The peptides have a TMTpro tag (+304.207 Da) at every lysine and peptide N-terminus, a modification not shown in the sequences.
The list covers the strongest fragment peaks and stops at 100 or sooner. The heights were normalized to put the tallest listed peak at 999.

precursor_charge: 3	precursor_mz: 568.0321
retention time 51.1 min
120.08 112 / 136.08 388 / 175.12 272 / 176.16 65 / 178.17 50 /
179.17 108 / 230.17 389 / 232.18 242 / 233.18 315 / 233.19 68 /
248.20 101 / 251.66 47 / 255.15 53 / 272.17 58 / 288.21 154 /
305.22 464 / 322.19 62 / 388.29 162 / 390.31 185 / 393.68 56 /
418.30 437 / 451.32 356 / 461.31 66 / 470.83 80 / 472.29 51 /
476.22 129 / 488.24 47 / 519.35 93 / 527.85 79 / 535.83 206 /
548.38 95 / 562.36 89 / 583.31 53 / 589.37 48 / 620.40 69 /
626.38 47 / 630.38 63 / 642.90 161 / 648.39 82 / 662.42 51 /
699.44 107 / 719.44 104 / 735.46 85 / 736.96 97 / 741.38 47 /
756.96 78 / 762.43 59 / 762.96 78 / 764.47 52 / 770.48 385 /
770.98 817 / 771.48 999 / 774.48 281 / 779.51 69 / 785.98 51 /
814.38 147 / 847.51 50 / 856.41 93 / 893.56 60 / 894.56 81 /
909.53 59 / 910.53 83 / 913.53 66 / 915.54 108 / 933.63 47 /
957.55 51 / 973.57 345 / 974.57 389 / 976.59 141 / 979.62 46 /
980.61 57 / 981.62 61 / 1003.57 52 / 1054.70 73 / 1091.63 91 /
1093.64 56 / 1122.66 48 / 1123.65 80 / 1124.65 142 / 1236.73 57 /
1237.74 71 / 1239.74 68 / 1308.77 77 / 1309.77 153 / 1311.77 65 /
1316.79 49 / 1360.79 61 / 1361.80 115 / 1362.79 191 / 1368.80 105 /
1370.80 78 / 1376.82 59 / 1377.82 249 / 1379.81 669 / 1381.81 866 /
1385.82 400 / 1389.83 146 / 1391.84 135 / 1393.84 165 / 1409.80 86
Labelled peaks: {"305.22": "cleaved tag", "390.31": "a1", "418.30": "b1", "451.32": "y1", "470.83": "y3²⁺", "519.35": "b2", "527.85": "y4²⁺", "562.36": "precursor-NH3³⁺", "620.40": "a3", "626.38": "b6²⁺", "630.38": "b3-H2O", "642.90": "y6²⁺", "648.39": "b3", "762.43": "b4", "1054.70": "y4"}
Matches:
#1 ITENGKK | 90%
Mods: only the fixed ones
Elemental formula: C57[13C]21H135N13[15N]6O21
Monoisotopic mass: 1701.0607 Da
Explained intensity: 15%
Bonds covered: 5 of 6
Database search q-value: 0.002
Neutral mass: 1701.074 Da

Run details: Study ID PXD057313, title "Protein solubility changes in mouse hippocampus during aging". Sample origin: Mus musculus. Experimental condition: run type: fraction series; material: hippocampus; fraction: 13. Protease for the digest: trypsin. Fragmentation was carried out by HCD, with Orbitrap Exploris 480 as the instrument.